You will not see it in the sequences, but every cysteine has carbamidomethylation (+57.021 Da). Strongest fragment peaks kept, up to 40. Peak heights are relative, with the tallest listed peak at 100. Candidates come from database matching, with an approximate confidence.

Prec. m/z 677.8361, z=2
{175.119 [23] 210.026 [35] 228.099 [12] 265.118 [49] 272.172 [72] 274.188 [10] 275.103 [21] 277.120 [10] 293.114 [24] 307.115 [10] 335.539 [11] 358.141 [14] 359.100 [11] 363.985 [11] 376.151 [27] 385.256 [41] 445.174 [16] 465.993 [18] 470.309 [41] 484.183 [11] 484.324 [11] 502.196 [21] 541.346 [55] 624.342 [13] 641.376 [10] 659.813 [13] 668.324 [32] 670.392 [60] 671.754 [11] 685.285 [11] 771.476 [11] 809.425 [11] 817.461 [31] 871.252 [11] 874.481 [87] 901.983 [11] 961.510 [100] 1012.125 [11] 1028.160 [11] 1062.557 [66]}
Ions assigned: 175.119 is y1, 272.172 is y2, 385.256 is y3, 484.324 is y4, 541.346 is y5, 670.392 is y6, 817.461 is y7, 874.481 is y8, 961.510 is y9, 1062.557 is y10, 293.114 is b2, 685.285 is b6, 275.103 is b2-H2O, 376.151 is b3-H2O, 265.118 is a2, 277.120 is internal FE
Sequences that fit:
1. EYTSGFEGVIPR: 99%
Formula: C61H91N15O20
Intensity explained: 65%
Backbone bonds with an ion: 10 of 11
From protein: UvrABC system protein A (uvrA, A0A916P3U0)
Taxon: Dehalococcoides mccartyi
Precursor neutral mass: 1353.658 Da
Order taken from the database: E1-Y2

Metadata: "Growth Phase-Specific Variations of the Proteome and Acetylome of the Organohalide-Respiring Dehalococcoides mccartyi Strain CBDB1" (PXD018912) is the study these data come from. Species of origin: Dehalococcoides mccartyi CBDB1. The sample: strain: CBDB1; material: cells; medium: carbonate-buffered synthetic medium with acetate, hydrogen and 1,2,3-trichlorobenzene. Proteolysis was carried out with trypsin.